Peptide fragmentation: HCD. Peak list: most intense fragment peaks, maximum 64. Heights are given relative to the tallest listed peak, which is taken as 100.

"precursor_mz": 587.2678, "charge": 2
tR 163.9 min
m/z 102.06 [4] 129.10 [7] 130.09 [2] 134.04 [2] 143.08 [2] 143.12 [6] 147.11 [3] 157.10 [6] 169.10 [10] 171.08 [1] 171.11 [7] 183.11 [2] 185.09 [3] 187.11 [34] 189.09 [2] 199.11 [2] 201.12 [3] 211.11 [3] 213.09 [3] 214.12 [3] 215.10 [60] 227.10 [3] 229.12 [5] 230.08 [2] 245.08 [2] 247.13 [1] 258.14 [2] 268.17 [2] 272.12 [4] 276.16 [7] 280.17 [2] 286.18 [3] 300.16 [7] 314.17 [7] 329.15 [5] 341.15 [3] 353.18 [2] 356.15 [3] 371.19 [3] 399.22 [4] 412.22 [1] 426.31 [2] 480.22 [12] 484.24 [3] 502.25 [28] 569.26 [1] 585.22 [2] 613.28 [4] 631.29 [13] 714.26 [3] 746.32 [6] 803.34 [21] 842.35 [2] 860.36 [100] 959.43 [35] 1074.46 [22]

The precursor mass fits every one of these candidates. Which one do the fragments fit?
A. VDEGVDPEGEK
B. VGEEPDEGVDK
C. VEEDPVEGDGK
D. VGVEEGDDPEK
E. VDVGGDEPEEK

Choice E (VDVGGDEPEEK).

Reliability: near certain, 99%
Peak labels: y1 147.11 | y2 276.16 | y4 502.25 | y5 631.29 | y6 746.32 | y7 803.34 | y8 860.36 | y9 959.43 | y9^2 480.22 | y10 1074.46 | b2 215.10 | b3 314.17 | b4 371.19 | y1-H2O 129.10 | y1-NH3 130.09 | y2-H2O 258.14 | y4-H2O 484.24 | y5-H2O 613.28 | y8-H2O 842.35 | b4-H2O 353.18 | a2 187.11 | a3 286.18 | VG internal 157.10 | EP-CO internal 199.11 | VGG internal 214.12 | EP internal 227.10 | GGD internal 230.08 | DE internal 245.08 | DVG internal 272.12 | DVGG internal 329.15 | EPE internal 356.15 | imm E 102.06